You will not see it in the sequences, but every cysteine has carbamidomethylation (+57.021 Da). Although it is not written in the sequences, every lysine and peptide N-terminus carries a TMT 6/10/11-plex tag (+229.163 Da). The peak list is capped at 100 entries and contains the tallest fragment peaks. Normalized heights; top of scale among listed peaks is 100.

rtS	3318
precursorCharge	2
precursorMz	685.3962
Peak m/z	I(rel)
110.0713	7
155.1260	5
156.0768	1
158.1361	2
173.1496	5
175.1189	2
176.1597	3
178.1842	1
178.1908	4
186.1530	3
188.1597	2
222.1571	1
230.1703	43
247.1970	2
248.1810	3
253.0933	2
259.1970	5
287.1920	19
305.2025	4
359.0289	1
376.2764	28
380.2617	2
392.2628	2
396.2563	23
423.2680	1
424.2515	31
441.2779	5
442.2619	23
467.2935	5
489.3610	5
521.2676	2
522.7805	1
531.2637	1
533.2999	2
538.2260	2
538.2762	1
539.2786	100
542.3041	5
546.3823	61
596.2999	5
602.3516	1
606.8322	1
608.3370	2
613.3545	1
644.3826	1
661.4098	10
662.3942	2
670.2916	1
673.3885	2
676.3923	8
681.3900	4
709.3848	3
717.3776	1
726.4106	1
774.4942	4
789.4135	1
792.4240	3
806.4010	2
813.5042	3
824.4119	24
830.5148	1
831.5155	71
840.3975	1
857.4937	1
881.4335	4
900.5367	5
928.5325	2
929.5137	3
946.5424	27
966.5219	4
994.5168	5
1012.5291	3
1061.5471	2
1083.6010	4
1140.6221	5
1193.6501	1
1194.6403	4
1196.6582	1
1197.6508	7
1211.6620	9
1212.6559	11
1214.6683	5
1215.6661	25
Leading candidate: GHN(+0.98)GLDGLK
P(correct): 99%
PTMs: deamidation on N3
Error: +0.8 ppm
Intensity explained: 74%
Bond coverage: 8 of 8
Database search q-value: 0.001
Species: Homo sapiens
Order not fixed by the main ion series: none
What each peak is: immonium H 110.0713; intact tag 230.1703; int HN(+0.98) 253.0933; a1 259.1970; b1 287.1920; y1 376.2764; a2 396.2563; b2 424.2515; y2 489.3610; b3-H2O 521.2676; y8-H2O^2+ 533.2999; b3 539.2786; y8^2+ 542.3041; y3 546.3823; b4 596.2999; y4-NH3 644.3826; y4 661.4098; prec-H2O^2+ 676.3923; a5 681.3900; b5 709.3848; y5 774.4942; b6-H2O 806.4010; y6-H2O 813.5042; b6 824.4119; y6 831.5155; b7 881.4335; y7-H2O 928.5325; y7-NH3 929.5137; y7 946.5424; a8 966.5219; b8 994.5168; y8 1083.6010

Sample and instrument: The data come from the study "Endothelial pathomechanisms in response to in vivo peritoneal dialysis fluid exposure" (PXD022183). Sample from Homo sapiens. Digest: trypsin. Fragmentation: HCD; instrument: Q Exactive.